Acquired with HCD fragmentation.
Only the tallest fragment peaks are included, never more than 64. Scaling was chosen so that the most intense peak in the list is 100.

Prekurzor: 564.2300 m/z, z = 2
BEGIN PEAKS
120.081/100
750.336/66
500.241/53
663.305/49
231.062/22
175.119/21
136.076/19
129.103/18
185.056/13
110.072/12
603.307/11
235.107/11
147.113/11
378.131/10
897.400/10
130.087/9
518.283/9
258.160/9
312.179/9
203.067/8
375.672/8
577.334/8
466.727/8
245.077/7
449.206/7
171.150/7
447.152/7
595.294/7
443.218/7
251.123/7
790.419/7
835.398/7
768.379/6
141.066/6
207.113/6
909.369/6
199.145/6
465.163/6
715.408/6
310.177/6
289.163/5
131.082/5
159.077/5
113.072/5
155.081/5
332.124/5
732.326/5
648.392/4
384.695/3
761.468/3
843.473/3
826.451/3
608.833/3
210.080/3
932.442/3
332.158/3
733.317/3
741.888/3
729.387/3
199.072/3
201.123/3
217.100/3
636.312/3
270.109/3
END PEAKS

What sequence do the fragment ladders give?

The 2+ precursor at m/z 564.2300 corresponds to a neutral mass of 1126.445 Da.

Reading from the C-terminal end, the y series starts at water plus a proton (19.018):
y1 175.119: +156.101 = R
y2 312.179: +137.060 = H
y3 443.218: +131.039 = M
y4 500.241: +57.023 = G
y5 663.305: +163.064 = Y
y6 750.336: +87.031 = S
y7 897.400: +147.064 = F
Gap between the last y ion and the whole peptide (MH+): 230.05 = a mass that would fit D + D

We read the b series from the N-terminus, starting from a proton (1.007):
b2 231.062: +230.055 = a mass that would fit D + D
b3 378.131: +147.069 = F
b4 465.163: +87.032 = S

From these steps alone: [230.055]FSYGMHR.

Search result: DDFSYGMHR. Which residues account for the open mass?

Gap 230.055 -> DD (230.054)
Whole peptide: calculated 1126.450 Da, measured 1126.445.

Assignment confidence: 0.90
Labelled peaks: Imm-F = 120.081; y6 = 750.336; y4 = 500.241; y5 = 663.305; b2 = 231.062; y1 = 175.119; Imm-Y = 136.076; Imm-H = 110.072; internal FS = 235.107; b3 = 378.131; y7 = 897.400; y2 = 312.179; a2 = 203.067; y6++ = 375.672; y7++ = 449.206; b4-H2O = 447.152; y3 = 443.218; internal FS-CO = 207.113; b4 = 465.163; y6-H2O = 732.326; y5++ = 332.158; y6-NH3 = 733.317